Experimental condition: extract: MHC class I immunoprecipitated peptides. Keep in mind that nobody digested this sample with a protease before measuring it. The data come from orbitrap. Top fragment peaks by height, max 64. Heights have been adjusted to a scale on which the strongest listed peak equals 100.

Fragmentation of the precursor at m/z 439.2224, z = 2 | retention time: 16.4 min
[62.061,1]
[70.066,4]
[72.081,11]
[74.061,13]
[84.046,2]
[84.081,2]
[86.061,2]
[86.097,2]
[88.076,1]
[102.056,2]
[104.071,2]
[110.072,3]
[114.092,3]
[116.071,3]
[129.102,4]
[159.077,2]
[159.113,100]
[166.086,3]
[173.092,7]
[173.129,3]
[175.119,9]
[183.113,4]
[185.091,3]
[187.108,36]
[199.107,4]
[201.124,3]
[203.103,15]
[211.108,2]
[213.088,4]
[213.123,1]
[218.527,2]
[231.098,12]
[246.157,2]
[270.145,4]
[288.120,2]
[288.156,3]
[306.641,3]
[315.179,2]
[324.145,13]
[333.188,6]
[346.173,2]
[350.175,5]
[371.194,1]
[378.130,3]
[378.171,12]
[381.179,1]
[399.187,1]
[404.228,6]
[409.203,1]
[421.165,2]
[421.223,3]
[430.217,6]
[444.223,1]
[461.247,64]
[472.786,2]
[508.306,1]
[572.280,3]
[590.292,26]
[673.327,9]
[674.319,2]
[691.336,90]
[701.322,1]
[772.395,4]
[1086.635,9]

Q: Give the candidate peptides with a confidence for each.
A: SVTEGASAR
Confidence in the match: 0.99

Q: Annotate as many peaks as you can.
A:
ion	m/z
y1	175.119
y2	246.157
y3	333.188
y4	404.228
y5	461.247
y6	590.292
y7	691.336
y7^2	346.173
b2	187.108
b3	288.156
y3-H2O	315.179
y5-NH3	444.223
y6-H2O	572.280
y7-H2O	673.327
y7-NH3	674.319
y8-H2O	772.395
b3-H2O	270.145
b4-H2O	399.187
a2	159.113
prec-H2O^2	430.217
internal AS	159.077
internal VT-CO	173.129
internal VT-H2O	183.113
internal VT	201.124
internal TE-CO	203.103
internal TE-H2O	213.088
internal TE	231.098
internal TEG	288.120
Imm-V	72.081
Imm-T	74.061
Imm-E-H2O	84.046
Imm-E	102.056

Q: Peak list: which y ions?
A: y1, y2, y3, y4, y5, y6 and y7.